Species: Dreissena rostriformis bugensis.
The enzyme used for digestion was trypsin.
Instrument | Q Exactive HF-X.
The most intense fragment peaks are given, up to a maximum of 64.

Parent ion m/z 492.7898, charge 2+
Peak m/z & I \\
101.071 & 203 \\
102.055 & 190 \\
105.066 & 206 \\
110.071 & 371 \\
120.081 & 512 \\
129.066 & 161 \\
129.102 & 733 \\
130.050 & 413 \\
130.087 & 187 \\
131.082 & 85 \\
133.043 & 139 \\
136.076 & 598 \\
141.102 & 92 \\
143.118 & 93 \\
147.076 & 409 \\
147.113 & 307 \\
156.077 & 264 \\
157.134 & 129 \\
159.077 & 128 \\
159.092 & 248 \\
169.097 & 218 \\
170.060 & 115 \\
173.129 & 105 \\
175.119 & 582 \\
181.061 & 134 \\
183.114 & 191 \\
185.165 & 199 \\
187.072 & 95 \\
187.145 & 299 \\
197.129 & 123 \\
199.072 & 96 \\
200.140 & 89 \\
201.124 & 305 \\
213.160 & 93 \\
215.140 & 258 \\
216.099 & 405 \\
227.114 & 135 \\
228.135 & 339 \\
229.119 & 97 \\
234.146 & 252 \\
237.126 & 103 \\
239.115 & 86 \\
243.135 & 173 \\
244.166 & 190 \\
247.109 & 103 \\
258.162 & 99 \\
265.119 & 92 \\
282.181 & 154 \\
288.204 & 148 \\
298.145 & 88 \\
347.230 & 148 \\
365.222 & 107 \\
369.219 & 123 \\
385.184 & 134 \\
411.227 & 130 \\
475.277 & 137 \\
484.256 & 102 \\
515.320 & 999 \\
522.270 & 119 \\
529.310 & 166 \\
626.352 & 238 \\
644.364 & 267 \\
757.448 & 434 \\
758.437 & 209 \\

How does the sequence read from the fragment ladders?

The neutral mass of the precursor (m/z 492.7898, 2+) is 983.565 Da.

y ladder, starting at 19.018 for water plus a proton, read from the C-terminus:
y1 147.113: +128.095 = K
y2 234.146: +87.033 = S
y3 347.230: +113.084 = L/I
y5 515.320: +168.090 = tentatively A + P, order unknown
y6 644.364: +129.044 = E
y7 757.448: +113.084 = L/I
Going from the last y ion to the whole peptide (MH+): 227.12 = tentatively A + R, or L/I + N, or Q + V, order unknown

b fragments, read from the N-terminus, starting with one proton (1.007):
b(n) 129.066: +128.059 = tentatively Q, or A + G, order unknown
b(n) 228.135: +99.069 = V

These singly charged ions give only part of the sequence: <128.059>VLE<168.090>LSK. L stands for leucine or isoleucine, which have the same mass.

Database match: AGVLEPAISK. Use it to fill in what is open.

The gap of 128.059 is AG, calculated 128.059.
The gap of 168.090 is PA, calculated 168.090.
The peptide's calculated mass is 983.565 Da.

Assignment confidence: 0.99
Labelled peaks: 101.071 [a(2)], 102.055 [Imm-E], 129.066 [b(2)], 129.102 [y(1)-H2O], 130.087 [y(1)-NH3], 147.113 [y(1)], 200.140 [a(3)], 228.135 [b(3)], 234.146 [y(2)], 258.162 [y(5)(2+)], 282.181 [int. PAI], 347.230 [y(3)], 411.227 [int. LEPA], 515.320 [y(5)], 626.352 [y(6)-H2O], 644.364 [y(6)], 757.448 [y(7)]